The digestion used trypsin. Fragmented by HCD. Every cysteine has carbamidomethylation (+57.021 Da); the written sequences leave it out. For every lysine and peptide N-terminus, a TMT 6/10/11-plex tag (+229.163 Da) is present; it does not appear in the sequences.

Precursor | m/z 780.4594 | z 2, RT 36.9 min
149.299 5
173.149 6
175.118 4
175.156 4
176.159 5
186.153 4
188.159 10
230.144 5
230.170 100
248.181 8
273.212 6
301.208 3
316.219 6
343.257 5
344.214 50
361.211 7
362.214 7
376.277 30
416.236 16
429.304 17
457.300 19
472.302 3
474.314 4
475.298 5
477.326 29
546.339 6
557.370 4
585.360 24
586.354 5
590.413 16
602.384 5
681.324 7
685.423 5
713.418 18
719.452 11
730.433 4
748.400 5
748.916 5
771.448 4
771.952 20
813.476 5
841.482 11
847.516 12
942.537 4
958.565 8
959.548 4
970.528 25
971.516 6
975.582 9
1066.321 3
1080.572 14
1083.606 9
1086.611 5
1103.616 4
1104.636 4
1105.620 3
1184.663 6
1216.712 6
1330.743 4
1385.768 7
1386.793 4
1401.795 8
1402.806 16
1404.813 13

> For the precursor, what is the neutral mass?
Computed: 1558.904 Da. Method: (m/z − 1.00728) × 2.

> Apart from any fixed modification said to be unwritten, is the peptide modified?
No, none to report.

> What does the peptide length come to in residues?
A total of 9 residues.

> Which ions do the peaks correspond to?
376.277 y1, 477.326 y2, 590.413 y3, 719.452 y4, 847.516 y5, 975.582 y6, 1103.616 y7, 1216.712 y8, 344.214 b1, 457.300 b2, 585.360 b3, 713.418 b4, 841.482 b5, 970.528 b6, 1083.606 b7, 1184.663 b8, 958.565 y6-NH3, 1086.611 y7-NH3, 316.219 a1, 429.304 a2, 557.370 a3, 685.423 a4, 771.448 parent-H2O(2+), 771.952 parent-NH3(2+), 230.170 cleaved tag

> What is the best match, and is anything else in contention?
#1 NLQQQEITK (almost certain, 99%)

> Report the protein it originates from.
Isoform 3 of Kinesin-like protein KIF1B (KIF1B, O60333-3, Homo sapiens), residues 931 to 939; the same sequence is also encoded elsewhere (other genes: 1).

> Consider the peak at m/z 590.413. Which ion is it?
m/z 590.413 represents y3, namely the last 3 residues (ITK), charge 1+.